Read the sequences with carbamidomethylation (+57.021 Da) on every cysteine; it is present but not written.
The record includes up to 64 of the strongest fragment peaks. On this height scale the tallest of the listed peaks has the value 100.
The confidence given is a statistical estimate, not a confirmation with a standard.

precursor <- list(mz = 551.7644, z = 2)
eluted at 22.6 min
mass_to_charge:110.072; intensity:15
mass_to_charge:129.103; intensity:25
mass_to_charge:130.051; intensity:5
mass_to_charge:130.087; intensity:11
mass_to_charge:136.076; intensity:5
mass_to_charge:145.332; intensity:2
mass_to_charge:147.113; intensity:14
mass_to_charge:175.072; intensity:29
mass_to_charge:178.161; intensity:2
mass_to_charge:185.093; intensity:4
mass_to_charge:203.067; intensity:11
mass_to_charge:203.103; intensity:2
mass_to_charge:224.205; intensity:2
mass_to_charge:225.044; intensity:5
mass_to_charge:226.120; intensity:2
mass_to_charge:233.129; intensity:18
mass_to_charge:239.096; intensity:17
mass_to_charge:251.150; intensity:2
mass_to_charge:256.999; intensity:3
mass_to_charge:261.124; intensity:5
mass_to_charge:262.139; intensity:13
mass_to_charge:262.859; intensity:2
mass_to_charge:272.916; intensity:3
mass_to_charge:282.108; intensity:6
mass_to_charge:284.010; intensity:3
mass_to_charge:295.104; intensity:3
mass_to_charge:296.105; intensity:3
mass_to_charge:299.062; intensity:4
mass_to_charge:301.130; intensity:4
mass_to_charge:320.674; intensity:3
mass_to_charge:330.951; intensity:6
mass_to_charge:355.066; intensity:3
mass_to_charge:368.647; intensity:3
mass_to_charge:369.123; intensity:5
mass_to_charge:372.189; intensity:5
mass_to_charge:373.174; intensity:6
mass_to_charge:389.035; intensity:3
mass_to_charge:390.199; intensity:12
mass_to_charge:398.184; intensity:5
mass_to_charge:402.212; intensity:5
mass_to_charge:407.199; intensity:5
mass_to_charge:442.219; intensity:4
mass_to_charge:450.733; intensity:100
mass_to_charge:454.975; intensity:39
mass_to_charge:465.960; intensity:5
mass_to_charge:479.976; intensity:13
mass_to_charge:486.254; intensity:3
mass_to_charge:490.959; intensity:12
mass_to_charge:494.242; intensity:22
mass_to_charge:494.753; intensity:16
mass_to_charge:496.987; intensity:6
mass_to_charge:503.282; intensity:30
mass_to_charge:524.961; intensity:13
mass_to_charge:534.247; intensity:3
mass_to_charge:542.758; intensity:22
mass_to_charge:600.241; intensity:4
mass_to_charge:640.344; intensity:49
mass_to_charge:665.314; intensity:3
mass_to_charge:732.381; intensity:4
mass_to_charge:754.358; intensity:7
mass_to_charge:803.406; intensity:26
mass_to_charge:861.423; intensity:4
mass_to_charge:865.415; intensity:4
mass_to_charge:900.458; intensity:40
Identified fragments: 147.113 y1, 262.139 y2, 390.199 y3, 503.282 y4, 640.344 y5, 320.674 y5^2+, 803.406 y6, 900.458 y7, 450.733 y7^2+, 203.067 b2, 600.241 b5, 129.103 y1-H2O, 130.087 y1-NH3, 372.189 y3-H2O, 373.174 y3-NH3, 486.254 y4-NH3, 442.219 y7-NH3^2+, 282.108 b3-H2O, 175.072 a2, 542.758 p-H2O^2+, 185.093 internal SP, 233.129 internal PY-CO, 251.150 internal HL, 261.124 internal PY, 301.130 internal YH, 398.184 internal PYH, 754.358 internal PYHLQD, 110.072 imm H, 136.076 imm Y
Sequences that fit:
- DSPYHLQDK [99%]
Elemental formula: C48H71N13O17 | Calculated mass: 1101.5091 Da | Intensity explained: 67% | Bond coverage: 7 of 8 | Protein: Protein AKNAD1 (AKNAD1, Q5T1N1) | Position in protein: 405-413 | Measured neutral mass: 1101.514 Da

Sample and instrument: organism=Homo sapiens. Fragmentation was done with HCD.